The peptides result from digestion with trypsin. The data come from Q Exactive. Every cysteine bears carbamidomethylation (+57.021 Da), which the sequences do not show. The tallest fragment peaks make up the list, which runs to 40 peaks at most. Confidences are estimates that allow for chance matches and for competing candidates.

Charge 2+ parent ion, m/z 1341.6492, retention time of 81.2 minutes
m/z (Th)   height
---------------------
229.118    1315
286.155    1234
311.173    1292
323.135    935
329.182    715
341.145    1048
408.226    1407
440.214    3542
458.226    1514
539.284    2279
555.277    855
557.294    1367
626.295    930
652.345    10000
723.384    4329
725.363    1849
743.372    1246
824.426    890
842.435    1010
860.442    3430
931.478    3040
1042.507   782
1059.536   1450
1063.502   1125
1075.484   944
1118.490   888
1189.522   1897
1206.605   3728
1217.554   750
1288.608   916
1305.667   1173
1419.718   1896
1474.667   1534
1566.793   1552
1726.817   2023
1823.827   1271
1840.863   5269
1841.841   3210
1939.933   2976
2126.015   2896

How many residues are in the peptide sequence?
Length: 24 residues.

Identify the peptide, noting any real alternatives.
VEAGTVWVNCFNVFQAHAPFGGFK (99%)

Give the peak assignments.
652.345 is y6 | 1840.863 is y16 | 723.384 is y7 | 1206.605 is y11 | 440.214 is b5-18 | 860.442 is y8 | 931.478 is y9 | 1939.933 is y17 | 2126.015 is y18 | 539.284 is b6-18 | 1726.817 is y15 | 1419.718 is y13 | 725.363 is b7-18 | 1566.793 is y14 | 458.226 is b5 | 1059.536 is y10 | 408.226 is y4 | 557.294 is b6 | 229.118 is b2 | 1823.827 is y16-17 | 743.372 is b7 | 286.155 is internal VW | 1305.667 is y12 | 1063.502 is y18^2+ | 842.435 is b8 | 824.426 is b8-18 | 1042.507 is y10-17 | 329.182 is internal AGTV

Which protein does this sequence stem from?
Omega-crystallin (DPMN_143512, A0A9D4GGH5), residues 442 to 465.

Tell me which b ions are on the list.
b2, b5, b6, b7 and b8.